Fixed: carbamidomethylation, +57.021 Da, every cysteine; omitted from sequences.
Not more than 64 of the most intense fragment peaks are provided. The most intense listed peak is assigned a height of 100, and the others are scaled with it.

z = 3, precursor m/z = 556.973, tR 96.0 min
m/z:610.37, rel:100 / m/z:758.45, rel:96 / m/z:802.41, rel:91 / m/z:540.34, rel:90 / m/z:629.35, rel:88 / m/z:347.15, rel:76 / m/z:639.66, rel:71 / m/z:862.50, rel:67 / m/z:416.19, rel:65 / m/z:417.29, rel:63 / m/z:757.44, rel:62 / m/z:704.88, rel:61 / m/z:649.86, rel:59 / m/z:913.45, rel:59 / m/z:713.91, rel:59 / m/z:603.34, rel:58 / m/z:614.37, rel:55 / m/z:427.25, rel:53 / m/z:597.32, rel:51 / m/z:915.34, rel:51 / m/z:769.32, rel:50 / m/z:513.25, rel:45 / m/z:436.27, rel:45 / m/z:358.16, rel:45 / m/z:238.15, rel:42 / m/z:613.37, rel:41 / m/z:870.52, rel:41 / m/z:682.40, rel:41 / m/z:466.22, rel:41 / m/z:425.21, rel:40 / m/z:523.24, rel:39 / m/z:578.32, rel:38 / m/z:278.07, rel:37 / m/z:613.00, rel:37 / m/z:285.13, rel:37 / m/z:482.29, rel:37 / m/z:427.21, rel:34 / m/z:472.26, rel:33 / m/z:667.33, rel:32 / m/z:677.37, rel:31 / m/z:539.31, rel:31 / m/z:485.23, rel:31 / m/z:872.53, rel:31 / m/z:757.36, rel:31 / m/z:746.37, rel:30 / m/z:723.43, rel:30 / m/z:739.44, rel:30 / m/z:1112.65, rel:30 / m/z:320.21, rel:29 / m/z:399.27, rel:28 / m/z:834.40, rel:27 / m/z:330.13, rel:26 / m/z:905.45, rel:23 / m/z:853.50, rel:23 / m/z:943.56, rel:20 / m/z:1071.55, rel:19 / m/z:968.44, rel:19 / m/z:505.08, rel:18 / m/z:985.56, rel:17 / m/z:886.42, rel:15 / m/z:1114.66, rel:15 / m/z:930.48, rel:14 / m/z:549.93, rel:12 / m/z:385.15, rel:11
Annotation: y5 = 610.37 | y6 = 757.44 | y7-NH3++ = 427.25 | y10++ = 613.37 | y7 = 870.52 | y9 = 1112.65 | y3-NH3 = 399.27 | y7-NH3 = 853.50
Best match: NEEALELLFGHLRK - 90%
PTMs: none
Elemental formula: C75H121N21O22
Intensity explained: 14%
Taxon: Escherichia coli
Neutral mass: 1667.897 Da
Order not shown by the fragments: N1-A4, E6-L7, G10-K14

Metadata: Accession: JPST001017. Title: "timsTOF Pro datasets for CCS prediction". The material is from Escherichia coli. Sample details: run type: fraction series; extract: tryptic digest, SCX StageTip fractionation; fraction: SCX fraction 1. The proteins were cleaved with trypsin. Instrument used: timsTOF Pro.